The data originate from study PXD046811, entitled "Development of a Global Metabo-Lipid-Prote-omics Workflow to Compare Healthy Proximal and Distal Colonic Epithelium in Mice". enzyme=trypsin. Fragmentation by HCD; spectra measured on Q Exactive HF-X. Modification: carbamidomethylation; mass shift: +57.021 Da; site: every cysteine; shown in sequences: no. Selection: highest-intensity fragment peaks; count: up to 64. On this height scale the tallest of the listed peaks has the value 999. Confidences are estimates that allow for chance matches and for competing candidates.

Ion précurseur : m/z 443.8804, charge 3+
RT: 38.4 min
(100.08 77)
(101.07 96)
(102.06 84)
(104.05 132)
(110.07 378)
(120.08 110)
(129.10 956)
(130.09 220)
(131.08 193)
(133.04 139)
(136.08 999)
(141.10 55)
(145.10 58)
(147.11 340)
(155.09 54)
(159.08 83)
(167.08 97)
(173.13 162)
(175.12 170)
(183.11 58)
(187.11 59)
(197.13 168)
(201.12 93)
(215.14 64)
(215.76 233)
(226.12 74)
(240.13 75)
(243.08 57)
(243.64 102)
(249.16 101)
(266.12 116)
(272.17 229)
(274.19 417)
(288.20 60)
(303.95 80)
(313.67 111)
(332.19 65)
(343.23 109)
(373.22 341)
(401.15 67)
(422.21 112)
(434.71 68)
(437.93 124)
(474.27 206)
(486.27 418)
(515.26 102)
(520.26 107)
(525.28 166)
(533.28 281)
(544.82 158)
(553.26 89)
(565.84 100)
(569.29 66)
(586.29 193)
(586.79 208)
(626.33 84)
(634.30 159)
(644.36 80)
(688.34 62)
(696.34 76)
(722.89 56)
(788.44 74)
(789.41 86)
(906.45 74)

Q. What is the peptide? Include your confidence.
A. KSMSVYCTPTR (secure, 99%)

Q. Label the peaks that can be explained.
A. 136.08 (immonium Y); 373.22 (y(3)); 533.28 (b(5)); 474.27 (y(4)); 175.12 (y(1)); 634.30 (y(5)); 133.04 (immonium C(cam)); 104.05 (immonium M); 515.26 (b(5)-H2O); 696.34 (b(6)); 187.11 (y(3)^2+)